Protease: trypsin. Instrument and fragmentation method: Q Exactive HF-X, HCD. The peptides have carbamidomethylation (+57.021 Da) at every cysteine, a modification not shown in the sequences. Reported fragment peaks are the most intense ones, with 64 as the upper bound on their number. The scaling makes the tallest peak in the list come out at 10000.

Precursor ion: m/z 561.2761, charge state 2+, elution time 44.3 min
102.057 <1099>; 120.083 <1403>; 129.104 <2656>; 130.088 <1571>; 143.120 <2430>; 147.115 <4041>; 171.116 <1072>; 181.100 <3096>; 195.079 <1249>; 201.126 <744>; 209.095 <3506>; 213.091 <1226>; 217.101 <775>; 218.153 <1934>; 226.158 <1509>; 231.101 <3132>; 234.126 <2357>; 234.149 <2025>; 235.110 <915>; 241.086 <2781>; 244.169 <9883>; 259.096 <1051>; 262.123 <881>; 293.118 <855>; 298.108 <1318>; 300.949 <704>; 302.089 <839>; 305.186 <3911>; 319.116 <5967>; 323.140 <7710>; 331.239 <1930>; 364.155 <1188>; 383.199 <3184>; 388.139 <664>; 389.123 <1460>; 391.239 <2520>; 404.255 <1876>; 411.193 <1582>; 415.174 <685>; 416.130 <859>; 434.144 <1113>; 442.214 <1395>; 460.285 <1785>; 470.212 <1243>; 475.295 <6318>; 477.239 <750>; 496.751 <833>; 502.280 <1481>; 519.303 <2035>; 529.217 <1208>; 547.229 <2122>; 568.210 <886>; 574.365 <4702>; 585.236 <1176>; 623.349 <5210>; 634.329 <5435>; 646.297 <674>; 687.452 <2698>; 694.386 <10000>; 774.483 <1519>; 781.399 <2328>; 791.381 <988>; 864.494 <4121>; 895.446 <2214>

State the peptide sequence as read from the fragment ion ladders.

Precursor m/z = 561.2761, charge = 2+, neutral mass = 1120.538 Da.

Reading the y ions from the C-terminus, with water plus a proton (19.018) as the start:
y1 147.115: +128.097 = K
y2 244.169: +97.054 = P
y3 391.239: +147.070 = F
y4 519.303: +128.064 = Q
y5 634.329: +115.026 = D
y6 781.399: +147.070 = F
y7 895.446: +114.047 = N
Subtracting the last y ion from MH+: 226.10 = maybe E + P; order not shown

From these steps alone: [226.10]NFDQFPK.

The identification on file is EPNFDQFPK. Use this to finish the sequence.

EP weighs 226.095, for the gap of 226.10.
The whole peptide comes to 1120.519 Da, against 1120.538 measured.

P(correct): 99%
Assigned peaks: a1 at 102.057 | imm F at 120.083 | y1-H2O at 129.104 | y1-NH3 at 130.088 | y1 at 147.115 | b2-H2O at 209.095 | y2-H2O at 226.158 | y2 at 244.169 | b3-H2O at 323.140 | y3 at 391.239 | b4-H2O at 470.212 | y8 2+ at 496.751 | y4 at 519.303 | b5-H2O at 585.236 | y5 at 634.329 | y6 at 781.399 | y7 at 895.446
Probable co-eluting peptide: EEGLAYELAK (2+), giving y2 at 218.153 | b2 at 259.096 | y3 at 331.239 | y4 at 460.285 | y5 at 623.349 | y6 at 694.386 | y8 at 864.494